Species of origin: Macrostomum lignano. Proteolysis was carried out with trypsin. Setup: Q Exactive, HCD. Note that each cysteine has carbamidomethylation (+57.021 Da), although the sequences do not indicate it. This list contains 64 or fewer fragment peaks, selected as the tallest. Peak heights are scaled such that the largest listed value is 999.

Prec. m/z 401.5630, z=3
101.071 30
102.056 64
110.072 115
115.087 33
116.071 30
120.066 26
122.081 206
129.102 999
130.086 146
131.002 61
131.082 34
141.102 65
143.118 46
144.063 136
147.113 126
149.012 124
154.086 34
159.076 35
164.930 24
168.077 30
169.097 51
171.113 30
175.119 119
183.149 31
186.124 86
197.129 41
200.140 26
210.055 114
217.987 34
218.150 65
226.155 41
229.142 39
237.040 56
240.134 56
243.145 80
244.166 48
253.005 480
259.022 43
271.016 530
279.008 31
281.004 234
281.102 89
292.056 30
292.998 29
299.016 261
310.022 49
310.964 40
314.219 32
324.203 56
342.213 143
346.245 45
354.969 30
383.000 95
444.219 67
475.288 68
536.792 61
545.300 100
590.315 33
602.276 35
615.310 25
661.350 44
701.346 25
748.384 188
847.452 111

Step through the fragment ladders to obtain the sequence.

Since the precursor at m/z 401.5630 has charge 3+, its neutral mass is 1201.667 Da.

Start at 19.018 (water plus a proton) and follow the y series from the C-terminus:
y1 147.113: +128.095 = K
y2 218.150: +71.037 = A
y3 346.245: +128.095 = K
y4 475.288: +129.043 = E
y5 590.315: +115.027 = D
y6 661.350: +71.035 = A
y7 748.384: +87.034 = S
y8 847.452: +99.068 = V
Last y ion to MH+: 355.22 = residues not identified by this step

Together the steps give {355.22}VSADEKAK, with each open stretch written as its mass.

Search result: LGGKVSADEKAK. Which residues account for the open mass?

355.22 Da is LGGK, whose residues add up to 355.222.
Whole peptide: calculated 1201.667 Da, measured 1201.667.

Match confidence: confident
Identified fragments:
102.056 imm(E)
129.102 y(1)-H2O
130.086 y(1)-NH3
143.118 a(2)
147.113 y(1)
171.113 b(2)
200.140 a(3)
218.150 y(2)
229.142 y(4)-H2O^2
346.245 y(3)
475.288 y(4)
545.300 y(11)^2
590.315 y(5)
661.350 y(6)
748.384 y(7)
847.452 y(8)